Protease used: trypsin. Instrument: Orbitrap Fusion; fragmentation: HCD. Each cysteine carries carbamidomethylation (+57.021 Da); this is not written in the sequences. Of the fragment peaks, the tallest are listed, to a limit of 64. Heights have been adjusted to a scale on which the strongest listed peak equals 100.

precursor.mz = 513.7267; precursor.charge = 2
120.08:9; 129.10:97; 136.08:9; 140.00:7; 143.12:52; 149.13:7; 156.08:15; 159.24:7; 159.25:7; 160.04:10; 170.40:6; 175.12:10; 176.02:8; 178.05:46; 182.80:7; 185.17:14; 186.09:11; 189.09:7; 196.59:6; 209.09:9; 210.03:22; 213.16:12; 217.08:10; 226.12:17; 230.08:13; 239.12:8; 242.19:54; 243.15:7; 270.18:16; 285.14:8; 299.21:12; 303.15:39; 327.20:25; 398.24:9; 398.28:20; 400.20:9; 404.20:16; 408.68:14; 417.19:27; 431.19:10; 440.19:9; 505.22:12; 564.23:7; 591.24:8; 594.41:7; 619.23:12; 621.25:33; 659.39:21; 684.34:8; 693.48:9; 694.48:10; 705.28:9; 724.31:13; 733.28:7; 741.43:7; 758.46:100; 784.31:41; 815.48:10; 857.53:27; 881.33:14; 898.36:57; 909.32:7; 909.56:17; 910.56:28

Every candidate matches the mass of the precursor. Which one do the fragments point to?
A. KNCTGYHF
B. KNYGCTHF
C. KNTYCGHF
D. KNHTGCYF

Candidate B.

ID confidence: 99%
Identified fragments: 120.08 -> F immonium | 136.08 -> Y immonium | 226.12 -> b2-NH3 | 243.15 -> b2 | 285.14 -> y2-H2O | 303.15 -> y2 | 404.20 -> y3 | 431.19 -> b7++ | 505.22 -> precursor-NH3++ | 564.23 -> y4 | 621.25 -> y5 | 724.31 -> b6 | 784.31 -> y6 | 881.33 -> y7-NH3 | 898.36 -> y7